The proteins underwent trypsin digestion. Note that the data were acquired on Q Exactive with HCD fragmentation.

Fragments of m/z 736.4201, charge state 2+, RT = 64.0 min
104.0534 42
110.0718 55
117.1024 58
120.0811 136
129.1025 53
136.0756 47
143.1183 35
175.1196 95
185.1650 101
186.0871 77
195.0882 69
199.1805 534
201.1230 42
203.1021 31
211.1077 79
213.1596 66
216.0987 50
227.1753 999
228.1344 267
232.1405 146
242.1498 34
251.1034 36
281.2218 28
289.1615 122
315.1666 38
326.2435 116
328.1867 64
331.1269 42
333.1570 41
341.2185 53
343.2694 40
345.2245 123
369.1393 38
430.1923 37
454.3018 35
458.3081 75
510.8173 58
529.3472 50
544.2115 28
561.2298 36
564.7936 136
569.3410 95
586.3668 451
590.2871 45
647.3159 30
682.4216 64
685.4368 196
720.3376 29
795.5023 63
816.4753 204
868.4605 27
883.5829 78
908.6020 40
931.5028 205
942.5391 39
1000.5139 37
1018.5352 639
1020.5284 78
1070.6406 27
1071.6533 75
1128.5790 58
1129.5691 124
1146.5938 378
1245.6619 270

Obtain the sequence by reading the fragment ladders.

Converting the precursor at m/z 736.4201 (2+) to neutral mass gives 1470.826 Da.

The y series is read from the C-terminus and starts from water plus a proton (19.018):
y1 175.1196: +156.1018 = R
y2 232.1405: +57.0209 = G
y3 345.2245: +113.0840 = L/I
y4 458.3081: +113.0836 = L/I
y5 529.3472: +71.0391 = A
y6 586.3668: +57.0196 = G
y7 685.4368: +99.0700 = V
y8 816.4753: +131.0385 = M
y9 931.5028: +115.0275 = D
y10 1018.5352: +87.0324 = S
y11 1146.5938: +128.0586 = Q
y12 1245.6619: +99.0681 = V
Interval from the last y ion to the full peptide (MH+): 226.17 = a mass that would fit L/I + L/I

b ladder (N-terminus first), start = proton (1.007):
b2 227.1753: +226.1680 = a mass that would fit L/I + L/I
b3 326.2435: +99.0682 = V
b4 454.3018: +128.0583 = Q

Reading, N- to C-terminus: [226.1680 Da]VQSDMVGALLGR (unresolved stretches are given as masses). Leu and Ile weigh the same, so both are written L.

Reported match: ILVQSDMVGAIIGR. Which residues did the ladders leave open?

Gap 226.1680 -> IL (226.168)
Its calculated mass is 1470.823 Da, and the precursor gives 1470.826.

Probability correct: 0.99
Assigned peaks: 227.1753 b2 | 1018.5352 y10 | 199.1805 a2 | 586.3668 y6 | 1146.5938 y11 | 1245.6619 y12 | 228.1344 int(VQ) | 931.5028 y9 | 816.4753 y8 | 685.4368 y7 | 232.1405 y2 | 564.7936 y11-H2O++ | 1129.5691 y11-NH3 | 345.2245 y3 | 326.2435 b3 | 185.1650 int(LV-CO) | 175.1196 y1 | 569.3410 y6-NH3 | 458.3081 y4 | 213.1596 int(LV) | 1128.5790 y11-H2O | 341.2185 int(LVQ) | 216.0987 int(QS) | 529.3472 y5 | 104.0534 immonium M | 331.1269 int(QSD) | 315.1666 int(VQS) | 430.1923 int(VQSD) | 454.3018 b4 | 242.1498 int(GAI) | 868.4605 b8-H2O